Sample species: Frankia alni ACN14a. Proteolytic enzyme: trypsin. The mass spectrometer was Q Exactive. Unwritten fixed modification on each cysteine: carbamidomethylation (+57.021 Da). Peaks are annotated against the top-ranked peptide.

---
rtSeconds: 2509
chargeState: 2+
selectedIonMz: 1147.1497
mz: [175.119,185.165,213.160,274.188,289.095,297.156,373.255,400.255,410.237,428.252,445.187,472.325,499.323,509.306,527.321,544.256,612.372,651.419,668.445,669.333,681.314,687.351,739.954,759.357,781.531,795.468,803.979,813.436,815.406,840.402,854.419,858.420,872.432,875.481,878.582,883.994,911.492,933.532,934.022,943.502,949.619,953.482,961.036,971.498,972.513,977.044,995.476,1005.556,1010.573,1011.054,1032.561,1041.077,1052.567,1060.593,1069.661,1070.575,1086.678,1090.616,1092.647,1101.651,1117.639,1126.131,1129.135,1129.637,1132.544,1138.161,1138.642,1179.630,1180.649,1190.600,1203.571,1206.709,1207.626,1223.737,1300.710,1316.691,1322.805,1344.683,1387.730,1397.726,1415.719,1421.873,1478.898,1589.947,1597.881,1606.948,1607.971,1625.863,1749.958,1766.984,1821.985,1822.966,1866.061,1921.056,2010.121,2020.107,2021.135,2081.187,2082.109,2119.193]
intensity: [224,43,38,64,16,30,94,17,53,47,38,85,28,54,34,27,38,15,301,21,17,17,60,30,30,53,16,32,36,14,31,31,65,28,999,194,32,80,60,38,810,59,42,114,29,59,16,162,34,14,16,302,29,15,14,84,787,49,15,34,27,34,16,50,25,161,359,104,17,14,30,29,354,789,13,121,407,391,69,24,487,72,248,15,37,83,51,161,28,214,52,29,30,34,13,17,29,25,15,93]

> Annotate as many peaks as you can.
878.582 (y8); 949.619 (y9); 1223.737 (y11); 1086.678 (y10); 1415.719 (b14); 1322.805 (y12); 1344.683 (b13); 1138.642 (precursor-NH3++); 1207.626 (b12); 1041.077 (y20++); 668.445 (y6); 1478.898 (y14); 175.119 (y1); 1766.984 (y16); 883.994 (y16++); 1005.556 (y19++); 1625.863 (b16); 1138.161 (precursor-H2O++); 1316.691 (a13); 971.498 (b10); 1179.630 (a12); 373.255 (y3); 2119.193 (b21); 472.325 (y4); 1070.575 (b11); 1606.948 (y15); 933.532 (y17++); 1421.873 (y13); 1387.730 (a14); 872.432 (b9); 274.188 (y2); 739.954 (y14++); 977.044 (y18++); 953.482 (b10-H2O); 509.306 (b6-H2O); 410.237 (b5-H2O); 795.468 (y15-NH3++); 1821.985 (b18); 1090.616 (y21++); 428.252 (b5); 185.165 (a2); 961.036 (b19++); 612.372 (y11++); 445.187 (internal VCQG); 943.502 (a10); 213.160 (b2); 815.406 (b8); 527.321 (b6); 1010.573 (b20++); 1921.056 (b19); 813.436 (b16++); 911.492 (b18++); 854.419 (b9-H2O); 1866.061 (y17); 781.531 (y7); 1052.567 (b11-H2O); 1206.709 (y11-NH3); 499.323 (a6); 1749.958 (y16-NH3); 875.481 (y16-NH3++); 1397.726 (b14-H2O); 669.333 (b7-H2O); 2020.107 (b20); 687.351 (b7); 400.255 (a5); 803.979 (y15++); 289.095 (internal CQ); 1032.561 (y20-NH3++); 651.419 (y6-NH3); 1589.947 (y15-NH3); 1069.661 (y10-NH3); 1190.600 (b12-NH3); 2010.121 (y19)

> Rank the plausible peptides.
- LVAGSVCQGVVHHAPLPVVVVR: secure, 99%